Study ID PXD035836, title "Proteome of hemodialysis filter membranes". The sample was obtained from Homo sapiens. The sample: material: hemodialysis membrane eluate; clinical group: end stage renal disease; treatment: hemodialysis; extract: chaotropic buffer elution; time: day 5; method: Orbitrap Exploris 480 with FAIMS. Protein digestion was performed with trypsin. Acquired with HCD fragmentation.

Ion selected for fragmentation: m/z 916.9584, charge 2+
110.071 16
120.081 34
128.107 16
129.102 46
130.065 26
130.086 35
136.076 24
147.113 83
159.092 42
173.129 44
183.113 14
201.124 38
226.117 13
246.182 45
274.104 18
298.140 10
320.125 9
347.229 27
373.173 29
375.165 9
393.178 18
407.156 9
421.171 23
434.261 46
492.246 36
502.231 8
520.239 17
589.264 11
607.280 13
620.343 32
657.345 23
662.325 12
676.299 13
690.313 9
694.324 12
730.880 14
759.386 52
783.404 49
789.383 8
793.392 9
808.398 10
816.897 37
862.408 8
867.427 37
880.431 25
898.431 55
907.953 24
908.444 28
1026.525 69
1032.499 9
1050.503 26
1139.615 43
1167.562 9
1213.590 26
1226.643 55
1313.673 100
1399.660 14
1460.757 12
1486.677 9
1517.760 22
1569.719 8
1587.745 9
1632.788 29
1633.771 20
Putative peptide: VTDGFSSLKDYWSTVK 0.99
Mods: none
Elemental formula: C84H125N19O27
Precursor error: +1.6 ppm
Intensity explained: 90%
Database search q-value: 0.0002
Protein match: Apolipoprotein C-III (APOC3, P02656)
Protein positions: 63-78
Organism: Homo sapiens
Specificity: one end was not made by the enzyme
Assigned peaks:
110.071 16 none
120.081 34 imm(F)
128.107 16 none
129.102 46 y1-H2O+
130.065 26 none
130.086 35 y1-NH3+
136.076 24 imm(Y)
147.113 83 y1+
159.092 42 imm(W)
173.129 44 a2+
183.113 14 b2-H2O+
201.124 38 b2+
226.117 13 none
246.182 45 y2+
274.104 18 internal TDG
298.140 10 b3-H2O+
320.125 9 internal DGF
347.229 27 y3+
373.173 29 b4+
375.165 9 internal WST
393.178 18 none
407.156 9 internal DGFS
421.171 23 internal TDGF
434.261 46 y4+
492.246 36 a5+
502.231 8 b5-H2O+
520.239 17 b5+
589.264 11 b6-H2O+
607.280 13 b6+
620.343 32 y5+
657.345 23 y11++
662.325 12 none
676.299 13 b7-H2O+
690.313 9 none
694.324 12 none
730.880 14 y12++
759.386 52 y13++
783.404 49 y6+
789.383 8 b8-H2O+
793.392 9 none
808.398 10 y14-NH3++
816.897 37 y14++
862.408 8 none
867.427 37 y15++
880.431 25 y7-H2O+
898.431 55 y7+
907.953 24 prec-H2O++
908.444 28 prec-NH3++
1026.525 69 y8+
1032.499 9 b10-H2O+
1050.503 26 b10+
1139.615 43 y9+
1167.562 9 none
1213.590 26 b11+
1226.643 55 y10+
1313.673 100 y11+
1399.660 14 b12+
1460.757 12 y12+
1486.677 9 b13+
1517.760 22 y13+
1569.719 8 b14-H2O+
1587.745 9 b14+
1632.788 29 y14+
1633.771 20 none